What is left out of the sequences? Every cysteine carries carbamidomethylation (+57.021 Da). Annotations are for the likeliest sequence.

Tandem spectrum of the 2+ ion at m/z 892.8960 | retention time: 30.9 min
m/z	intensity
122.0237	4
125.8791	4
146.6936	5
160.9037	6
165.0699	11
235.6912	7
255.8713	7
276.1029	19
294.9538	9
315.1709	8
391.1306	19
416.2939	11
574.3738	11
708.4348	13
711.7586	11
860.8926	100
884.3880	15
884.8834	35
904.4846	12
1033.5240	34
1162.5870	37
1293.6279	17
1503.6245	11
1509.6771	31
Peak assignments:
y3 +LRK	416.2939
y5 +SA	574.3738
y8 +NSE	904.4846
y9 +E	1033.5240
y10 +E	1162.5870
y11 +M	1293.6279
y13 +DT	1509.6771
b2 +M(ox)Q	276.1029
b3 +D	391.1306
parent-NH3++	884.3880
Match: M(ox)QDTMEENSESALRK, 0.99
Mods: oxidation on M1
Chemical formula: C69H117N21O30S2
Theoretical neutral mass: 1783.7717 Da
Explained intensity: 47%
Bond coverage: 8 of 14
Order taken from the database: M1-Q2, N8-E10, S11-A12, L13-K15

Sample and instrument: In terms of species, the sample is from Homo sapiens. The digestion used trypsin. Fragmentation was done with HCD.